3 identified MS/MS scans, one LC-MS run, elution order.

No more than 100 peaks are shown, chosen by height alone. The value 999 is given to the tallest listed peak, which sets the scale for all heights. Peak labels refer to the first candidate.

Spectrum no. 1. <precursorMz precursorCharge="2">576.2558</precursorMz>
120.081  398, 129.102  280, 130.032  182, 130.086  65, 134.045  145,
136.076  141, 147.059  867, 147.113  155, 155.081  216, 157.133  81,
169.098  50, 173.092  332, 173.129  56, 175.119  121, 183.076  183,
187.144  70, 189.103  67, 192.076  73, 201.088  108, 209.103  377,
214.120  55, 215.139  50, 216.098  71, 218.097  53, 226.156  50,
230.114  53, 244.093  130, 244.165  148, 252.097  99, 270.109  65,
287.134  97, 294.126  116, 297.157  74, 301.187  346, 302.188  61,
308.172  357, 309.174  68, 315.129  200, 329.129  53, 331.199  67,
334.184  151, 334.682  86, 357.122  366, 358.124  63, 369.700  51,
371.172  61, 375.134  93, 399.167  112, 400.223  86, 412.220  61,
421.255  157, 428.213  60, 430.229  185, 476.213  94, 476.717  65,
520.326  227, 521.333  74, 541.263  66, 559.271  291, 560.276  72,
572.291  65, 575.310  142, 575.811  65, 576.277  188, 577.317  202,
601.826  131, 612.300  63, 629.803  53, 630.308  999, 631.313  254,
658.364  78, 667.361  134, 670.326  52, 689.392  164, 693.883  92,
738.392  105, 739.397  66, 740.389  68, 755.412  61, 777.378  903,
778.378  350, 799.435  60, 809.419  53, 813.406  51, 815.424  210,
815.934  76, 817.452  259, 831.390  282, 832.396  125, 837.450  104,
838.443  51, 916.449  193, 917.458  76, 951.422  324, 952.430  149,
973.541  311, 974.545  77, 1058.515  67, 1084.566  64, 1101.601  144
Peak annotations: 120.081 [imm. F], 129.102 [y1-H2O], 130.086 [y1-NH3], 147.113 [y1], 173.092 [a2], 183.076 [b2-H2O], 201.088 [b2], 226.156 [y2-H2O], 244.165 [y2], 301.187 [y3], 302.188 [y3 iso1], 357.122 [b3-H2O], 358.124 [b3-H2O iso1], 375.134 [b3], 412.220 [y4-H2O], 430.229 [y4], 476.213 [y8²⁺], 476.717 [y8²⁺ iso1], 541.263 [y5-H2O], 559.271 [y5], 560.276 [y5 iso1], 612.300 [y6-H2O], 630.308 [y6], 631.313 [y6 iso1], 777.378 [y7], 778.378 [y7 iso1], 951.422 [y8], 952.430 [y8 iso1]
Peptide candidates:
#1 EAC(pam)FAEEGPK | near certain, 99%

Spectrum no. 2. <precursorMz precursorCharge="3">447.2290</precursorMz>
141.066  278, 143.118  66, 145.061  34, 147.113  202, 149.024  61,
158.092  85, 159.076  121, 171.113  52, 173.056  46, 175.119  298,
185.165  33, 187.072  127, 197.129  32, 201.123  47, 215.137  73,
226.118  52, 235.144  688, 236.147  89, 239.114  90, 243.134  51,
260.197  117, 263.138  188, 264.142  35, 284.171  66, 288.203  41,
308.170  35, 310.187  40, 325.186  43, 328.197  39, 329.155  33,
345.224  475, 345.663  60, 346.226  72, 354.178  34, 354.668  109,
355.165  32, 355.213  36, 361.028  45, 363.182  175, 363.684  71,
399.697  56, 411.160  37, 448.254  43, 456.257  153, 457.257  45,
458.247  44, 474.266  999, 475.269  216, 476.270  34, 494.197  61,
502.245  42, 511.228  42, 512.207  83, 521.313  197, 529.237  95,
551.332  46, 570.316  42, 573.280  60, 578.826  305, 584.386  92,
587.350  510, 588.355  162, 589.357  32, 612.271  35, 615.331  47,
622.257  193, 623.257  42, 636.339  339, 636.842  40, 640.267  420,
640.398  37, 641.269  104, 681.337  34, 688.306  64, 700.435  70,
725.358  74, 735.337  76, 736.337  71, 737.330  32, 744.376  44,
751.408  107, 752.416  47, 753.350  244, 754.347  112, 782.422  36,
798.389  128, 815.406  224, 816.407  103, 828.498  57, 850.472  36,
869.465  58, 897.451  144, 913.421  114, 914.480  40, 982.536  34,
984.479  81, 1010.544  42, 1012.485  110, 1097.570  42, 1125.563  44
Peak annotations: 147.113 [y1], 235.144 [a2], 236.147 [a2 iso1], 263.138 [b2], 264.142 [b2 iso1], 284.171 [y2], 308.170 [y5²⁺], 355.213 [y3], 399.697 [y7-NH3²⁺], 502.245 [y4], 551.332 [y5-CH4SO], 615.331 [y5], 725.358 [b6], 744.376 [y6], 751.408 [y7-CH4SO], 752.416 [y7-CH4SO iso1], 798.389 [y7-NH3], 815.406 [y7], 816.407 [y7 iso1], 897.451 [y8-NH3], 914.480 [y8]
Peptide candidates:
#1 YVYVAELM(ox)AHK | near certain, 99%
Looks chimeric with: GDTHTQILEGLR, 3+, precursor 447.24. Ions: 173.056 [b2], 175.119 [y1], 288.203 [y2], 345.224 [y3], 474.266 [y4], 587.350 [y5], 640.267 [b6], 700.435 [y6], 828.498 [y7]

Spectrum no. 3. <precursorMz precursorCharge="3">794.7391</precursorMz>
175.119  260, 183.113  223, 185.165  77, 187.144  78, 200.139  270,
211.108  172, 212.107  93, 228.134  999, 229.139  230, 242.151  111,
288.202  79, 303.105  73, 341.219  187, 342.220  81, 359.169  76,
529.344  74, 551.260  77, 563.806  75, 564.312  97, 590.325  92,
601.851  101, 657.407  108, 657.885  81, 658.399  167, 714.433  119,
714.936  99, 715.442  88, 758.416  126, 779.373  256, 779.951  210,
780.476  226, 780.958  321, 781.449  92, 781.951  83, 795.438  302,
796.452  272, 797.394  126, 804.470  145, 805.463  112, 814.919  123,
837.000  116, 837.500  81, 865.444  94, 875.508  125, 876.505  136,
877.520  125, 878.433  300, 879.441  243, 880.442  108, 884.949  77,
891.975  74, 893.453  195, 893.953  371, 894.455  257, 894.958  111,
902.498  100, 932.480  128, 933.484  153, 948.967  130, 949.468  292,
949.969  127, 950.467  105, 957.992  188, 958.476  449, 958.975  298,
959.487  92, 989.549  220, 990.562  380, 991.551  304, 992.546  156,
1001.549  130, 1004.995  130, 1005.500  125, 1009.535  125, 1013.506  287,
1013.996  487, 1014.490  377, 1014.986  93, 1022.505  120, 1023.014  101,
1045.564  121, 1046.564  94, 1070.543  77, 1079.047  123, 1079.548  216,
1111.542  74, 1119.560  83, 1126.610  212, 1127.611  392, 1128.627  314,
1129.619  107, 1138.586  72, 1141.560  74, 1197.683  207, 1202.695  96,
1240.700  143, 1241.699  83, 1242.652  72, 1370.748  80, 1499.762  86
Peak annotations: 175.119 [y1], 200.139 [a2], 211.108 [b2-NH3], 228.134 [b2], 229.139 [b2 iso1], 288.202 [y2], 341.219 [b3], 342.220 [b3 iso1], 529.344 [y4], 563.806 [y9²⁺], 564.312 [y9²⁺ iso1], 657.407 [y5], 804.470 [y6], 875.508 [y7], 876.505 [y7 iso1], 948.967 [y16-NH3²⁺], 949.468 [y16-NH3²⁺ iso1], 949.969 [y16-NH3²⁺ iso2], 950.467 [y16-NH3²⁺ iso3], 989.549 [y8], 1126.610 [y9]
Peptide candidates:
#1 LNLQEGTEEELHNAFQQLLR | near certain, 99%

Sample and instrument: The digesting enzyme was trypsin. Measured on Orbitrap Exploris 240 (HCD).